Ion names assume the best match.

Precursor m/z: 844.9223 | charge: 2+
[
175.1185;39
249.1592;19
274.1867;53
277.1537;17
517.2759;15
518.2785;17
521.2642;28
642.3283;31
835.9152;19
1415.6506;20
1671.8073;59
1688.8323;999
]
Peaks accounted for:
mz,ion
175.1185,y1 +R
274.1867,y2 +V
517.2759,y4 +NE
521.2642,y9^2+
642.3283,y11^2+ +LE
277.1537,b2 +YL
1415.6506,b12
249.1592,a2
835.9152,parent-18^2+
1688.8323,parent
Plausible peptides:
#1 YLELESSGHRNEVR (prob. 90%)
Formula: C71H113N23O25; Theoretical neutral mass: 1687.8278 Da; Backbone bonds with an ion: 6 of 13; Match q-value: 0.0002; Protein match: Protein kinase C-binding protein NELL2 (NELL2, Q99435); Observed mass: 1687.830 Da

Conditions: Sampled organism(s): Homo sapiens. Experimental condition: material: cerebrospinal fluid. Proteolysis was carried out with trypsin. The peptides were measured on Q Exactive. The peak lists were processed by MaxQuant, which moves fragments of known charge to their 1+ m/z.